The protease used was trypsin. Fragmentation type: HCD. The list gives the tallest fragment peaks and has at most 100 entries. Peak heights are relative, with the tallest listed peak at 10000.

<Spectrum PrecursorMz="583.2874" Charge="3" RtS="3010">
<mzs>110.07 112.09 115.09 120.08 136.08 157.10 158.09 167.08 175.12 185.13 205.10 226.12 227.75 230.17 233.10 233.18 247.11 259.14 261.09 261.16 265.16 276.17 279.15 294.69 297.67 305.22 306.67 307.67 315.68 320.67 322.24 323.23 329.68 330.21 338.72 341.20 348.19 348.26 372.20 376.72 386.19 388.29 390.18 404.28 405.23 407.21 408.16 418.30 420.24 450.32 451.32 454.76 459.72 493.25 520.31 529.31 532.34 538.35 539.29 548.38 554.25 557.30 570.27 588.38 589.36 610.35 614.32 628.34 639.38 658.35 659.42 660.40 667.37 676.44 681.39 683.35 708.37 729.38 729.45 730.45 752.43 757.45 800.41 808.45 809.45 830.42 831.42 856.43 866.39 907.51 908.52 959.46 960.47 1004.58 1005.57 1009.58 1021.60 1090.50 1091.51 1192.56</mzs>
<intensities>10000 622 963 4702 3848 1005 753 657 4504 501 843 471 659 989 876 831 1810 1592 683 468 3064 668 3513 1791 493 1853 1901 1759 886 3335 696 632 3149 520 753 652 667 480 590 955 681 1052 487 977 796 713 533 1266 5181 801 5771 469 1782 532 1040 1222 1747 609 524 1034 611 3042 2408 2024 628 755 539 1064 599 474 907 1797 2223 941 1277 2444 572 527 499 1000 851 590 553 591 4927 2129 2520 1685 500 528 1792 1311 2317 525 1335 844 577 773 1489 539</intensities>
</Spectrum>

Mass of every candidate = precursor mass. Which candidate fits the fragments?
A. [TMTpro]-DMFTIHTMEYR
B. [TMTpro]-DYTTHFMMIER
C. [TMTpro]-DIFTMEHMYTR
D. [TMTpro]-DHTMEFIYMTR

Best fit: D
How many b and y ions match? 2 for A, 2 for B, 4 for C and 14 for D.

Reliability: confident
Peak identities: imm(H) at 110.07, imm(R-NH3) at 112.09, imm(F) at 120.08, imm(Y) at 136.08, y1-NH3 at 158.09, y1 at 175.12, int. TM-CO at 205.10, int. TM at 233.10, y2-NH3 at 259.14, int. ME at 261.09, int. FI at 261.16, y2 at 276.17, b2^2 at 279.15, cleaved tag at 305.22, b3-H2O^2 at 320.67, b3^2 at 329.68, b4-H2O^2 at 386.19, y3-NH3 at 390.18, y3 at 407.21, int. MEF at 408.16, b1 at 420.24, b5^2 at 459.72, a2 at 529.31, b2-H2O at 539.29, b2 at 557.30, y4 at 570.27, b3 at 658.35, y5 at 683.35, y6 at 830.42, y7 at 959.46, y8 at 1090.50